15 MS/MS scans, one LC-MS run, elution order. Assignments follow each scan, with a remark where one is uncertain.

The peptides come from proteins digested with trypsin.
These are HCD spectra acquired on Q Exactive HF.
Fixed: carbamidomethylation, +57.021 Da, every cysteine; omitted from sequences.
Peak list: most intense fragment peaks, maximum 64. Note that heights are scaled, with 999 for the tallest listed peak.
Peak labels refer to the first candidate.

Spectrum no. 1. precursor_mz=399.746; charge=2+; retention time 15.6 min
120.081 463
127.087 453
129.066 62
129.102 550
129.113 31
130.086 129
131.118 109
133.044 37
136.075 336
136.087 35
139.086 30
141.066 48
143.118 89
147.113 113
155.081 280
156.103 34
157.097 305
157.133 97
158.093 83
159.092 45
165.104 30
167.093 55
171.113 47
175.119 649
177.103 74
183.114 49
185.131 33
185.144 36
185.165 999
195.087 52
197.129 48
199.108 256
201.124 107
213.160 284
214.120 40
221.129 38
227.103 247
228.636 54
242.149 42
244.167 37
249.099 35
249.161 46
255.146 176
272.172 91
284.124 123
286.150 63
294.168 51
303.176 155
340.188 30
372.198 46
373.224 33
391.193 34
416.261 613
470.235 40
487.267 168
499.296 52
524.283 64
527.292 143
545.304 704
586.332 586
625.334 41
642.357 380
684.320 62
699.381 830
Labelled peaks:
y1	175.12
y2	272.17
y3	373.22
y4	487.27
y5	586.33
b2	213.16
y1-NH3	158.09
y2-NH3	255.15
y4-NH3	470.24
a2	185.17
imm R	129.11
Putative IDs:
1. VIVNTPR (more likely than not)
Measured neutral mass: 797.477 Da

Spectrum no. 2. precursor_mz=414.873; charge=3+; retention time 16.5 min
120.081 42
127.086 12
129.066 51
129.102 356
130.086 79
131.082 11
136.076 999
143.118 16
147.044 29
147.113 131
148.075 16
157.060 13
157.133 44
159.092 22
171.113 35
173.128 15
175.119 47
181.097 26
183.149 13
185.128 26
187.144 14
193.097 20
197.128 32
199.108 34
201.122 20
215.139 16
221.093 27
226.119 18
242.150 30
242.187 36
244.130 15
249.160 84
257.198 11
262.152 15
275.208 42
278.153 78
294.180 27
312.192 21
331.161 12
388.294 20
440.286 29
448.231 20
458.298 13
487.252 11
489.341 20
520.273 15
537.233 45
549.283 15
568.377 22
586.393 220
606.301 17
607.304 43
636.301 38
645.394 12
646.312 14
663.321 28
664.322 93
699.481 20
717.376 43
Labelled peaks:
y1	147.11
y2	278.15
y5	537.23
y6	636.30
b5	607.30
y1-H2O	129.10
y1-NH3	130.09
a2	249.16
int(LS-CO)	173.13
int(LS)	201.12
int(DK)	244.13
int(SDK)	331.16
imm Y	136.08
Putative IDs:
1. YLSDKVGSDMK (about even)
Measured neutral mass: 1241.597 Da

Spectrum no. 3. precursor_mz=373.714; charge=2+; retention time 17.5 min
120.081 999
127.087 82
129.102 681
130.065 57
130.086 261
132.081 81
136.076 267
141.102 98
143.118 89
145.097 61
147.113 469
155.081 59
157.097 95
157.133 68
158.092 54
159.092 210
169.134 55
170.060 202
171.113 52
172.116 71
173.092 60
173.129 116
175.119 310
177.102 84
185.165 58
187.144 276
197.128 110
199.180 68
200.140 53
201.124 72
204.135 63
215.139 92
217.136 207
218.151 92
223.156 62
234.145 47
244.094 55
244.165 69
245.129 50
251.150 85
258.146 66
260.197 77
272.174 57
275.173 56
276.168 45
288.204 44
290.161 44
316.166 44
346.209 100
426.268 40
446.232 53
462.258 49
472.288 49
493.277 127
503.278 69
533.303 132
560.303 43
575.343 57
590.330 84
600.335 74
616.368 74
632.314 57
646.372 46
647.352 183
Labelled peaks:
y1	147.11
y2	275.17
y3	346.21
y4	493.28
y5	590.33
y6	647.35
b2	157.10
y1-NH3	130.09
y2-NH3	258.15
a2	129.10
int(GP-CO)	127.09
int(GP)	155.08
int(PF)	245.13
int(PFA)	316.17
imm F	120.08
Putative IDs:
1. VGPFAQK (highly likely)
Backbone bonds with an ion: 6 of 6
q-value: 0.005
Measured neutral mass: 745.413 Da

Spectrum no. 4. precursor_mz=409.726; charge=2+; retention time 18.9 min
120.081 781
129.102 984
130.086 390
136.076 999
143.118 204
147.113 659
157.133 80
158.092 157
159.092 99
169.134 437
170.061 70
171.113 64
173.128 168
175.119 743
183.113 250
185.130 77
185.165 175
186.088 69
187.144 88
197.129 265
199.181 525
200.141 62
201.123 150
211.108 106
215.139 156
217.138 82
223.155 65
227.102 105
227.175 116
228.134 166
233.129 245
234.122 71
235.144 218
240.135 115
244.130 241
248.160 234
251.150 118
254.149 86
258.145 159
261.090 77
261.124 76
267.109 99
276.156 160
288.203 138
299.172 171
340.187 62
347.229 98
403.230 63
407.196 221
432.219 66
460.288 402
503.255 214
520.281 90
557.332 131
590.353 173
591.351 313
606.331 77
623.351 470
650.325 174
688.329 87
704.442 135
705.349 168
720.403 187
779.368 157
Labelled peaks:
y1	147.11
y2	276.16
y3	407.20
y4	520.28
b2	228.13
b3	299.17
y1-H2O	129.10
y1-NH3	130.09
y2-H2O	258.15
y4-NH3	503.26
y6-NH3	688.33
b2-NH3	211.11
a2	200.14
Putative IDs:
1. LNALMEK (highly likely)
Backbone bonds with an ion: 5 of 6
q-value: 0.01
Measured neutral mass: 817.437 Da

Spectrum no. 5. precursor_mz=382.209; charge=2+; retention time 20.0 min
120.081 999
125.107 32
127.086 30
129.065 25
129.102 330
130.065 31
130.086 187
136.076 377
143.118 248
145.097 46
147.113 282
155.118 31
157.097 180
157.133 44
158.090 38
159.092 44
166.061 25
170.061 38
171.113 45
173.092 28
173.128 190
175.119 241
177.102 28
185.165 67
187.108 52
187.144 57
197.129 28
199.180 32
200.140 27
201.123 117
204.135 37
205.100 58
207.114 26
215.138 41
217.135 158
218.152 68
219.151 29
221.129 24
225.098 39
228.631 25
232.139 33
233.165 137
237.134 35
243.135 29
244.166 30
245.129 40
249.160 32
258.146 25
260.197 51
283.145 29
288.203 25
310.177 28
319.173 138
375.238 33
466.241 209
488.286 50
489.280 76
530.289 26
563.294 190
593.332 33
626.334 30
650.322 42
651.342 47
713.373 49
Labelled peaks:
y1	175.12
y2	232.14
y3	319.17
y4	466.24
y5	563.29
y6	650.32
b2	201.12
y1-NH3	158.09
a2	173.13
imm F	120.08
Putative IDs:
1. LSPFSGR (about even)
2. ISPFSGR (about even)
Measured neutral mass: 762.403 Da

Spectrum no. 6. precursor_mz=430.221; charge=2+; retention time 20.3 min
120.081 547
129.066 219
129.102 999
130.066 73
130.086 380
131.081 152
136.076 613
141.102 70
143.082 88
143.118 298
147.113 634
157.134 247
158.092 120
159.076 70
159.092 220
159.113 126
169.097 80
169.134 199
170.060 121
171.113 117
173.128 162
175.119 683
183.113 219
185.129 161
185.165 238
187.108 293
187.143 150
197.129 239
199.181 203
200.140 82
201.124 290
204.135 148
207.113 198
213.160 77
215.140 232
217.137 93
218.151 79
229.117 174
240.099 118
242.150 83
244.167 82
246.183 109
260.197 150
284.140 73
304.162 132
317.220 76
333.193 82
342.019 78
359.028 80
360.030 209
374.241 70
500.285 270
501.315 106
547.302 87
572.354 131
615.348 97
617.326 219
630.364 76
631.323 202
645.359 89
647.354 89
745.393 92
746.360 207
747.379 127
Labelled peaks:
y1	175.12
y2	304.16
y4	500.29
y5	631.32
y6	746.36
b2	229.12
y1-NH3	158.09
a2	201.12
Putative IDs:
1. IDMPVER (more likely than not)
Measured neutral mass: 858.427 Da

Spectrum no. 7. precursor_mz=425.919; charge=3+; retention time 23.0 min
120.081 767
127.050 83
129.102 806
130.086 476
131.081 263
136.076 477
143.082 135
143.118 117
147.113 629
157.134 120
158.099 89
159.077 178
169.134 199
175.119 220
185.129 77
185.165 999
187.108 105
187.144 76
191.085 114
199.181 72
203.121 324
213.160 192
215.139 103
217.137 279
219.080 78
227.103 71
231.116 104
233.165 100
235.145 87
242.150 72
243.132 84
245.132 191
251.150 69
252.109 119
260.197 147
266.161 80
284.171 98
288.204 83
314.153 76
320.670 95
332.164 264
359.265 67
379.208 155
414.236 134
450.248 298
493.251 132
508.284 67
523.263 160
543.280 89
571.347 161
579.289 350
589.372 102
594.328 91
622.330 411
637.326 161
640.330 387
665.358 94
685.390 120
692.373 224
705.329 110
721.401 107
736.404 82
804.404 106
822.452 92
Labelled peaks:
y1	147.11
y2	260.20
y3	359.27
y5	571.35
y6	685.39
y7	822.45
b2	213.16
y1-H2O	129.10
y1-NH3	130.09
b9-H2O++	450.25
a2	185.17
int(IAG)	242.15
int(AGIH)	379.21
Putative IDs:
1. VIAGIHNPDVLK (highly likely)
Backbone bonds with an ion: 7 of 11
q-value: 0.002
Measured neutral mass: 1274.735 Da

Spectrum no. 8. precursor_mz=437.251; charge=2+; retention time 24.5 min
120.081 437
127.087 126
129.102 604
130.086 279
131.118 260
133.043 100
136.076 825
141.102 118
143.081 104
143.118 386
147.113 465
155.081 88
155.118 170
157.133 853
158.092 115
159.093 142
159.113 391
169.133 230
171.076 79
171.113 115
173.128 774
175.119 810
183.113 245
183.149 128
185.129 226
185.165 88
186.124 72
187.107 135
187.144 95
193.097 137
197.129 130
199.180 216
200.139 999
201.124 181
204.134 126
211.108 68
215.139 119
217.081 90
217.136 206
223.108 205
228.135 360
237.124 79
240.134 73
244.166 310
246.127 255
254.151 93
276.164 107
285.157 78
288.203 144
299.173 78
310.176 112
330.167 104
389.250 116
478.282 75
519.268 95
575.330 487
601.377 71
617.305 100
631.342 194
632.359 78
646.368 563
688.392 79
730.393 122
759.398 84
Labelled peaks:
y1	175.12
y4	478.28
y5	575.33
y6	646.37
b2	228.14
b3	299.17
y1-NH3	158.09
b2-NH3	211.11
a2	200.14
int(PGV)	254.15
imm F	120.08
Putative IDs:
1. NIAPGVFR (about even)
Measured neutral mass: 872.487 Da

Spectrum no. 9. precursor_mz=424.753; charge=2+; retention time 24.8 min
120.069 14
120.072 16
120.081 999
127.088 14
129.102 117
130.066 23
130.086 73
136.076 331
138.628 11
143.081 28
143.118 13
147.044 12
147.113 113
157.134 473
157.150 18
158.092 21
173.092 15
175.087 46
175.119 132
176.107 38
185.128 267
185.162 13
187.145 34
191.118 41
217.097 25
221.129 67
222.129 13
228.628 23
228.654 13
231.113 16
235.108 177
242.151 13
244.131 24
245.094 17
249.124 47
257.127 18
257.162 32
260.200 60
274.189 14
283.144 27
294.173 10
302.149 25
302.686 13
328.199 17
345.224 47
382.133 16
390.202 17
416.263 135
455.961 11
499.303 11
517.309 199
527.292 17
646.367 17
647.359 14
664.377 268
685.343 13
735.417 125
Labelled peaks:
y1	175.12
y3	345.22
y4	416.26
y5	517.31
y6	664.38
y7	735.42
b2	185.13
y1-NH3	158.09
y3-NH3	328.20
y5-H2O	499.30
y6-H2O	646.37
a2	157.13
int(TA)	173.09
int(FT-CO)	221.13
int(FT-H2O)	231.11
int(AGI)	242.15
int(FT)	249.12
imm F	120.08
Putative IDs:
1. LAFTAGIR (highly likely)
Backbone bonds with an ion: 6 of 7
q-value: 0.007
Measured neutral mass: 847.491 Da

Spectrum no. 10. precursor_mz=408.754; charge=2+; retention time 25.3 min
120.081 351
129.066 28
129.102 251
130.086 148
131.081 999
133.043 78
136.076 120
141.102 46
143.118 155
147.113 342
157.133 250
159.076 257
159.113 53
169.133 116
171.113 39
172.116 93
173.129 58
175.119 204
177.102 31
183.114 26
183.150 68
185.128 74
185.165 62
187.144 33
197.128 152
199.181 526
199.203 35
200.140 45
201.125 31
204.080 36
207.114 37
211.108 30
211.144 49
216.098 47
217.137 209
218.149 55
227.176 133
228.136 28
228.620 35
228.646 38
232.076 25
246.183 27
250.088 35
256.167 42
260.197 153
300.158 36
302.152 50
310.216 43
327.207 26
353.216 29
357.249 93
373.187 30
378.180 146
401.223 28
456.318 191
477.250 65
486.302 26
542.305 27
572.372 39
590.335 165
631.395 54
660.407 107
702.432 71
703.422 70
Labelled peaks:
y1	147.11
y2	218.15
y3	378.18
y4	477.25
y5	590.34
y6	703.42
b2	227.18
y1-H2O	129.10
y1-NH3	130.09
y2-H2O	200.14
y2-NH3	201.13
a2	199.18
imm C(cam)	133.04
Putative IDs:
1. LLLVCAK (highly likely)
Backbone bonds with an ion: 6 of 6
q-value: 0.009
Measured neutral mass: 815.493 Da

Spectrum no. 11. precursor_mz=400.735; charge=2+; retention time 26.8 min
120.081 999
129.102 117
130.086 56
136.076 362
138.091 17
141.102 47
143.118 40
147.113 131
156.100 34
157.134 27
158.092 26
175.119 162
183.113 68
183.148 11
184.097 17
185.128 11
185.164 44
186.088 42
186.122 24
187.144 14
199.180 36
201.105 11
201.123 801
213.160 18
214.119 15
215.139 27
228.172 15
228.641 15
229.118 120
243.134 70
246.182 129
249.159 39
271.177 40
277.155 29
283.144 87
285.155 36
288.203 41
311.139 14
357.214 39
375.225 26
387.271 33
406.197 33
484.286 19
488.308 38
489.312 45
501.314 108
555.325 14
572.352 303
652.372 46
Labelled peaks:
y1	175.12
y2	288.20
y3	387.27
y4	501.31
y5	572.35
b2	229.12
y1-NH3	158.09
y2-NH3	271.18
y4-NH3	484.29
y5-NH3	555.33
a2	201.12
int(ANV)	285.16
Putative IDs:
1. VEANVIR (highly likely)
Backbone bonds with an ion: 5 of 6
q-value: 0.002
Measured neutral mass: 799.455 Da

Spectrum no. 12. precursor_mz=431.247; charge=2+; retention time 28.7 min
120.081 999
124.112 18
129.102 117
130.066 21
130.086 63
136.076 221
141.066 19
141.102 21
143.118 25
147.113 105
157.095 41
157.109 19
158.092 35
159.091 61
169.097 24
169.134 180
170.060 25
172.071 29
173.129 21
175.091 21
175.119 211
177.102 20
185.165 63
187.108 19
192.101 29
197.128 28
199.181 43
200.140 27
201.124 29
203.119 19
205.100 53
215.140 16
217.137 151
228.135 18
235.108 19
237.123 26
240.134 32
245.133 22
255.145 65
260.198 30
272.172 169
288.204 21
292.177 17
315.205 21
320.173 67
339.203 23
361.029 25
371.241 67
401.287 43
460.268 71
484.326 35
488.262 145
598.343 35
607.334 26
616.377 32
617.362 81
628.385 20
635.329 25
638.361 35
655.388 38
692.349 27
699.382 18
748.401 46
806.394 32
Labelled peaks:
y1	175.12
y2	288.20
y3	401.29
y5	617.36
y6	748.40
b2	245.13
y1-H2O	157.11
y1-NH3	158.09
a2	217.14
Putative IDs:
1. IMTDLLR (less likely)
2. IMTDIIR (less likely)
Measured neutral mass: 860.479 Da
Likely interfering peptide: RYPAFGNLVPR, charge 3, m/z 430.58; its peaks: y2 272.17, b2 320.17, y3 371.24, y4 484.33, b4 488.26, b5 635.33, y6 655.39, b6 692.35, b7 806.39

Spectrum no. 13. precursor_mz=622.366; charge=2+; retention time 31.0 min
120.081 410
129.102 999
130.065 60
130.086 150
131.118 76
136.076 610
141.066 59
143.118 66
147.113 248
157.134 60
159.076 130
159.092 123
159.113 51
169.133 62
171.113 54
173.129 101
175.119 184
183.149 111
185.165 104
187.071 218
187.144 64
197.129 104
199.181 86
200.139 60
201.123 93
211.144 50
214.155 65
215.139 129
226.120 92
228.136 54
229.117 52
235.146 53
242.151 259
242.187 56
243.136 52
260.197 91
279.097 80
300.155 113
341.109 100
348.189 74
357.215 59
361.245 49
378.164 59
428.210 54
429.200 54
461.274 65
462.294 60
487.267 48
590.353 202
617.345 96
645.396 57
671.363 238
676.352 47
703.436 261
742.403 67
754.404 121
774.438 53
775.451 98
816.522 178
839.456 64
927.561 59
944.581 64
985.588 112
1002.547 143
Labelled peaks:
y1	147.11
y2	260.20
y3	361.25
y4	462.29
y6	590.35
y7	703.44
y8	816.52
y9	944.58
b2	187.07
b3	300.16
b4	428.21
y1-H2O	129.10
y1-NH3	130.09
y2-H2O	242.19
y9-NH3	927.56
a2	159.08
int(IGA)	242.15
Putative IDs:
1. GEIQIIGATTLK (almost certain)
Backbone bonds with an ion: 9 of 11
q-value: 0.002
Measured neutral mass: 1242.717 Da

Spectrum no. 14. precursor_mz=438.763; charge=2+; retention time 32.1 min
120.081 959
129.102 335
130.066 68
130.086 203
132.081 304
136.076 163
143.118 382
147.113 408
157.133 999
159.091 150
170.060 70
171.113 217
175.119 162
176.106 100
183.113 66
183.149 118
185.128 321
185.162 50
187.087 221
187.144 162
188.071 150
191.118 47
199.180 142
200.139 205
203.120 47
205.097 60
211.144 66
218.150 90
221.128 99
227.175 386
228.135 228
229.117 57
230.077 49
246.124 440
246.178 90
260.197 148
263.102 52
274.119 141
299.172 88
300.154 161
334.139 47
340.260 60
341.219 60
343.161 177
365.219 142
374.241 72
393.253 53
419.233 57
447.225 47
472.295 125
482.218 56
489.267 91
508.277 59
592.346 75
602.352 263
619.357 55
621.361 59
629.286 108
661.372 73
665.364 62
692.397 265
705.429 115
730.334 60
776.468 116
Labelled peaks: -
Putative IDs: no reliable match
Measured neutral mass: 875.511 Da

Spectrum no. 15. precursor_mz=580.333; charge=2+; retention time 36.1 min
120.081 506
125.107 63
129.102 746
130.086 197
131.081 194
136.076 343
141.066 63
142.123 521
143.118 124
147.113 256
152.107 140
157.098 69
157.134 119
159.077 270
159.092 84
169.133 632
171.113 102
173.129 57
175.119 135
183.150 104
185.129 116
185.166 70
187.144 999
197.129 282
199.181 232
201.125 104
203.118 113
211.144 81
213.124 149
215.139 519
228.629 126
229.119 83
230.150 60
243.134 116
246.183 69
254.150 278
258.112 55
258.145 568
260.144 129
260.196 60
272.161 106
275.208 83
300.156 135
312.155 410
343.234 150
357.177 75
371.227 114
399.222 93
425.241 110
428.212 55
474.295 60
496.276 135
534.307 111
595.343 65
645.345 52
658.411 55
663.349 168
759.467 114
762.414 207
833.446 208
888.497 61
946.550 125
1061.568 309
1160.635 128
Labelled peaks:
y1	147.11
y2	246.18
y4	474.30
y6	658.41
y7	759.47
y8	888.50
b2	159.08
b3	272.16
y1-H2O	129.10
y1-NH3	130.09
y7-H2O++	371.23
b2-H2O	141.07
b3-H2O	254.15
a2	131.08
Putative IDs:
1. GTLETIADIVK (highly likely)
Backbone bonds with an ion: 7 of 10
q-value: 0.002
Measured neutral mass: 1158.651 Da
Likely interfering peptide: ITGVIPVDLAVEQMKK, charge 3, m/z 581.00; its peaks: b2 215.14, y2 275.21, y4 534.31, y5 663.35, y9 1061.57, y10 1160.64